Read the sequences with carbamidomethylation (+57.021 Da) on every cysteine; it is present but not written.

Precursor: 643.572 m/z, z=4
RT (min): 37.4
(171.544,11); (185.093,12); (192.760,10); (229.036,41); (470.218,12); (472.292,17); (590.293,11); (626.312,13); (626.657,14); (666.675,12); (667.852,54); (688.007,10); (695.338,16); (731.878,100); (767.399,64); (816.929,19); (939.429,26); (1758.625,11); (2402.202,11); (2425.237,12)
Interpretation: SPGAPTPSPM(+15.99)VAQGTQTPHRPSTPR, 90%
Elemental formula: C108H175N35O36S; Calculated mass: 2570.2660 Da; Cleavages seen: 6 of 24; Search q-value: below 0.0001; Protein match: Protein bassoon (BSN, Q9UPA5); Taxon: Homo sapiens; Order not fixed by the main ion series: S1-P2, G3-S8, P9-M10, G14-R25
Fragment annotation:
| m/z | ion |
|---|---|
| 667.852 | y12++ |
| 731.878 | y13++ |
| 767.399 | y14++ |
| 816.929 | y15++ |
| 626.312 | y17+++ |
| 185.093 | b2 |
| 695.338 | b8 |
| 939.429 | b10 |
| 590.293 | b7-H2O |

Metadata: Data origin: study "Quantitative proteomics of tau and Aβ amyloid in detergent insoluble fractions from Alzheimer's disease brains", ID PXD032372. This one is from Homo sapiens. Conditions of this sample: material: frontal cortex; clinical group: Alzheimer's disease. Digestion protease: trypsin. Acquisition details: instrument Orbitrap Eclipse, fragmentation HCD.